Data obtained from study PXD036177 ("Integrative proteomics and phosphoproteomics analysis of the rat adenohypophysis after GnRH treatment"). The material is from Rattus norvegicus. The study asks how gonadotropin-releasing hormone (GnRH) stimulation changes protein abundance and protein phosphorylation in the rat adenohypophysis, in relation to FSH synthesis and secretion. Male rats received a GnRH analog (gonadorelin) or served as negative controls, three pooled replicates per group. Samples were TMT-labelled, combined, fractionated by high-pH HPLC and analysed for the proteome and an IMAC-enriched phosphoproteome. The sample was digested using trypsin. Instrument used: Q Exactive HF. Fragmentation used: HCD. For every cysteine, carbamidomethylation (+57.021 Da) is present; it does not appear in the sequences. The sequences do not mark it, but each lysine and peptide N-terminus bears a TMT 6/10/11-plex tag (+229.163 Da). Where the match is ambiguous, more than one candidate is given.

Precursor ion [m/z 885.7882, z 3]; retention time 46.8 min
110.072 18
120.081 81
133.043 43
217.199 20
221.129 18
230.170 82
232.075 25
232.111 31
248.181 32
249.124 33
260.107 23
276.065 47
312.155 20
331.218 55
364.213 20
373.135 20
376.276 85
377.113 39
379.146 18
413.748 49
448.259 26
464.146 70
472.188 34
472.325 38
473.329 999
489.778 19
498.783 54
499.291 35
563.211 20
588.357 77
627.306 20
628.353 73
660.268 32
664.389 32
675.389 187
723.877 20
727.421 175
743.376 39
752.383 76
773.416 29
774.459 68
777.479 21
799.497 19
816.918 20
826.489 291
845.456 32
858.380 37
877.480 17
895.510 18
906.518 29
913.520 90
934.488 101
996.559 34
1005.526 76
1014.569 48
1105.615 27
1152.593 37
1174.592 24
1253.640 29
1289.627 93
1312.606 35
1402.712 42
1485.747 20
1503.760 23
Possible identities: {"TPAEVVSTCDITFACVSDPK": "99%"}
Mods: only the fixed ones
Mass error: +3.4 ppm
Intensity explained: 78%
Bonds covered: 17 of 19
Source protein: Cytokine-like nuclear factor N-PAC (Glyr1, Q5RKH0)
Observed mass: 2654.343 Da
Peak annotations:
mz,ion
120.081,Imm-F
133.043,Imm-C(cam)
221.129,internal TF-CO
230.170,whole tag
232.075,internal AC
232.111,internal CV-CO
249.124,internal TF
260.107,internal CV
276.065,internal CD
331.218,b1
376.276,y1
377.113,internal TCD
379.146,internal FAC
464.146,internal STCD
473.329,y2
588.357,y3
628.353,b4
675.389,y4
727.421,b5
774.459,y5
826.489,b6
895.510,b7-H2O
913.520,b7
934.488,y6
996.559,b8-H2O
1005.526,y7
1014.569,b8
1152.593,y8
1174.592,b9
1253.640,y9
1289.627,b10
1402.712,b11
1485.747,b12-H2O
1503.760,b12